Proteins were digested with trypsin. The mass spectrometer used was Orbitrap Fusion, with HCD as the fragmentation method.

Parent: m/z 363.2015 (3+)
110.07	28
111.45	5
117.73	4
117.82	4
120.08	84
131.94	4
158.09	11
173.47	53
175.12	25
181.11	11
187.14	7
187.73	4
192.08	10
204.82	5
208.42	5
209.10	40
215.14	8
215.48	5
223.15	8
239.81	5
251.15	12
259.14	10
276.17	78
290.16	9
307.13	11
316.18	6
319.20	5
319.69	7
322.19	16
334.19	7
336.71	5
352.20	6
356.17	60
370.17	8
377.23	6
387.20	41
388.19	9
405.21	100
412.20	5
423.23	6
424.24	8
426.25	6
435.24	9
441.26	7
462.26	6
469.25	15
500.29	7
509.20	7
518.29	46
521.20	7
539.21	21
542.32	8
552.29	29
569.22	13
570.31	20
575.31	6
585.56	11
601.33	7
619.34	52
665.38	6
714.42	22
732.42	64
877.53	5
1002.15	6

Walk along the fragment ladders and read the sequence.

The precursor has m/z 363.2015 and charge 3+, which gives a neutral mass of 1086.583 Da.

y ions, from the C-terminus, starting at water plus a proton (19.018):
y1 175.12: +156.10 = R
y2 276.17: +101.05 = T
y3 405.21: +129.04 = E
y4 518.29: +113.08 = L/I
y5 619.34: +101.05 = T
y6 732.42: +113.08 = L/I
From the last y ion to the whole peptide (MH+): 355.17 = an unassigned stretch

In the b series, reading runs from the N-terminus and begins at a proton (1.007):
b? 356.17: +355.16 = an unassigned stretch
b? 469.25: +113.08 = L/I
b? 570.31: +101.06 = T

What the steps support is (355.16 Da)LTLETR; they leave the rest open. I and L are not distinguished.

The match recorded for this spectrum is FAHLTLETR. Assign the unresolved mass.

Gap 355.16 -> FAH (355.164)
Peptide mass: 1086.582 Da (calculated).

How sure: 0.99
Ion assignments: 110.07: H immonium; 120.08: F immonium; 158.09: y1-NH3; 175.12: y1; 181.11: int. AH-CO; 187.14: int. LT-CO; 209.10: int. AH; 215.14: int. LT; 223.15: int. HL-CO; 251.15: int. HL; 259.14: y2-NH3; 276.17: y2; 322.19: int. AHL; 334.19: int. HLT-H2O; 352.20: int. HLT; 356.17: b3; 387.20: y3-H2O; 405.21: y3; 423.23: int. AHLT; 426.25: y7-H2O++; 435.24: y7++; 441.26: a4; 469.25: b4; 500.29: y4-H2O; 518.29: y4; 552.29: b5-H2O; 570.31: b5; 601.33: y5-H2O; 619.34: y5; 665.38: b6-H2O; 714.42: y6-H2O; 732.42: y6